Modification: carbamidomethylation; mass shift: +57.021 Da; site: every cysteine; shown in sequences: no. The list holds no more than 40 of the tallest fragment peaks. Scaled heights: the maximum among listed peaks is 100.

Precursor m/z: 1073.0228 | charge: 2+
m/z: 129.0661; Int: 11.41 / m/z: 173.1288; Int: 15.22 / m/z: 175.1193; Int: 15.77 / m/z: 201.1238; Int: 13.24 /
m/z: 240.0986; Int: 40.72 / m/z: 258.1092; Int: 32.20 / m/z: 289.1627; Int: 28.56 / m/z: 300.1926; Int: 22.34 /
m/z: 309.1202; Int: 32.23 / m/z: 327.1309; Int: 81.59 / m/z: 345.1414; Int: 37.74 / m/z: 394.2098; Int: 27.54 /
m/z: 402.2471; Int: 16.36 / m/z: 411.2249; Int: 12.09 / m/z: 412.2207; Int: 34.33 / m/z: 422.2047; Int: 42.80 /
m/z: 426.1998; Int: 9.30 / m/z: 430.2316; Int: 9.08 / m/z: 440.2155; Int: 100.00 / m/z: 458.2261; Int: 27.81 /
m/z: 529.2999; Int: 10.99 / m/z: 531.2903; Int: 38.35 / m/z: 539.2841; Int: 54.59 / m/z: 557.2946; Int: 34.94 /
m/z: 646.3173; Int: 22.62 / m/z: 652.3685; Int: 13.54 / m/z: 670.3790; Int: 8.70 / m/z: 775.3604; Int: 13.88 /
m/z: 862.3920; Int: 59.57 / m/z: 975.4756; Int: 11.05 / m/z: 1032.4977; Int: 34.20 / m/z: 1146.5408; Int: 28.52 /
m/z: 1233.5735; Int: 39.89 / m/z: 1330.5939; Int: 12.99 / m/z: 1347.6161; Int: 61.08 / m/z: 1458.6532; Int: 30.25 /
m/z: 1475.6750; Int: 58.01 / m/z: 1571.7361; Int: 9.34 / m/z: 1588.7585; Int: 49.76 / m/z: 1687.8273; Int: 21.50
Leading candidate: EQSIVIQNSNGLSEDEINR, confident
Mods: none
Precursor mass error: -1.6 ppm
Explained intensity: 86%
Residues whose order the peaks leave open: E1-Q2
Marked peaks:
| m/z | ion |
|---|---|
| 173.13 | internal SI-CO |
| 175.12 | y1 |
| 201.12 | internal SI |
| 240.10 | b2-H2O |
| 258.11 | b2 |
| 289.16 | y2 |
| 300.19 | internal SIV |
| 327.13 | b3-H2O |
| 345.14 | b3 |
| 402.25 | y3 |
| 430.23 | a4 |
| 440.22 | b4-H2O |
| 458.23 | b4 |
| 529.30 | a5 |
| 531.29 | y4 |
| 539.28 | b5-H2O |
| 557.29 | b5 |
| 646.32 | y5 |
| 652.37 | b6-H2O |
| 670.38 | b6 |
| 775.36 | y6 |
| 862.39 | y7 |
| 975.48 | y8 |
| 1032.50 | y9 |
| 1146.54 | y10 |
| 1233.57 | y11 |
| 1330.59 | y12-NH3 |
| 1347.62 | y12 |
| 1458.65 | y13-NH3 |
| 1475.68 | y13 |
| 1571.74 | y14-NH3 |
| 1588.76 | y14 |
| 1687.83 | y15 |

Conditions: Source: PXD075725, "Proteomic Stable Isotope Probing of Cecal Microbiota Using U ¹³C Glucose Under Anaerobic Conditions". Recorded for this sample: organism: mouse cecal microbiota; treatment: 100% U-13C glucose labelling; medium: deoxygenated M9 medium with 0.3 g/L sodium thioglycolate; setting: anaerobic incubation. The enzyme used for digestion was trypsin. Instrument = Orbitrap Fusion Lumos; fragmentation = HCD.